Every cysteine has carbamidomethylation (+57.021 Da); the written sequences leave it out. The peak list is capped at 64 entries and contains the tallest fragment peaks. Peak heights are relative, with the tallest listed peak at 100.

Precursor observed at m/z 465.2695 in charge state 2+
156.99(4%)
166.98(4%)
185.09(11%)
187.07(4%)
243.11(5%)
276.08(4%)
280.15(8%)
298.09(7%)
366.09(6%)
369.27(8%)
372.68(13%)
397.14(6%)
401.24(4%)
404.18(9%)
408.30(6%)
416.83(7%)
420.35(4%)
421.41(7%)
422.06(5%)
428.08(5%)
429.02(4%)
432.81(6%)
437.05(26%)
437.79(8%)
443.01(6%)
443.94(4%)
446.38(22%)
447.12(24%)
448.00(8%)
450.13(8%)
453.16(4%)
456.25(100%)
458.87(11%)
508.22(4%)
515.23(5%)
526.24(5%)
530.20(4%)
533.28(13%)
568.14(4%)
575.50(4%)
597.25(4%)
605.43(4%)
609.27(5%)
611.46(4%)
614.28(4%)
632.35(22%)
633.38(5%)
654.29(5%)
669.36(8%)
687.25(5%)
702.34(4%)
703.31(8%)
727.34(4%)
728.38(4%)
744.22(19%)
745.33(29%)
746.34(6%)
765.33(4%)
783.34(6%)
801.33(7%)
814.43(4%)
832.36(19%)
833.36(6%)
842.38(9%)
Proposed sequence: PSLVEKEK
Confidence: firm, 99%
Modified residues: none
Molecular formula: C41H72N10O14
Precursor mass error: +1.6 ppm
Backbone bonds with an ion: 7 of 7
Stretches of unproven order: none
Matched peaks: a2 = 156.99, b2-H2O = 166.98, b2 = 185.09, y2 = 276.08, b3-H2O = 280.15, b3 = 298.09, a4 = 369.27, b4 = 397.14, y3 = 404.18, precursor-H2O^2+ = 456.25, b5-H2O = 508.22, y4-H2O = 515.23, b5 = 526.24, y4 = 533.28, y5-H2O = 614.28, y5 = 632.35, y5 isotope = 633.38, b6 = 654.29, y6-H2O = 727.34, y6-NH3 = 728.38, y6 = 745.33, y6 isotope = 746.34, b7-H2O = 765.33, b7 = 783.34, y7-H2O = 814.43, y7 = 832.36, y7 isotope = 833.36

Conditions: The measurements used Orbitrap Fusion ETD as the mass spectrometer and CID for fragmentation. Low-resolution MS/MS; allow 0.5 m/z on fragment masses. Source: synthetic peptides.